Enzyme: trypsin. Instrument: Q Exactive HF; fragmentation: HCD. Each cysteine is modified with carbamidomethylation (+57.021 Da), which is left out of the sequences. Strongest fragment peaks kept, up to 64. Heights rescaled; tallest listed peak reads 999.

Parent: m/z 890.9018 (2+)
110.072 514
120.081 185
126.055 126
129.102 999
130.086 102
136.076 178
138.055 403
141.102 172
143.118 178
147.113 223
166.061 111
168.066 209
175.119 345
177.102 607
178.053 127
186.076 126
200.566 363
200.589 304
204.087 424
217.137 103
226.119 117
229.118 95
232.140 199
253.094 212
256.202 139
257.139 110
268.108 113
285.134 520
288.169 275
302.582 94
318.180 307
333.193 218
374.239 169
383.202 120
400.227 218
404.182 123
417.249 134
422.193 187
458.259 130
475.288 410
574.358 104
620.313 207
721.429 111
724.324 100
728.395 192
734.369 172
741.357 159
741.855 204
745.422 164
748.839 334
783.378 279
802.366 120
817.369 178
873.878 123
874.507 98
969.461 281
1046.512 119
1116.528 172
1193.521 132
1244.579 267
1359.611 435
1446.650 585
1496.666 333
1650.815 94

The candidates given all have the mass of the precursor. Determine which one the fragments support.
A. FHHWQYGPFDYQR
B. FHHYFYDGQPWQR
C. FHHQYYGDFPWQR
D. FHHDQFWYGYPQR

(D)

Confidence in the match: near certain, 99%
Ion assignments:
175.119  y1 +R
400.227  y3 +PQ
620.313  y5 +GY
783.378  y6 +Y
969.461  y7 +W
1116.528  y8 +F
1244.579  y9 +Q
1359.611  y10 +D
1496.666  y11 +H
748.839  y11++
817.369  y12++ +H
285.134  b2 +FH
422.193  b3 +H
383.202  y3-NH3
404.182  b3-H2O
257.139  a2
110.072  imm H
120.081  imm F
136.076  imm Y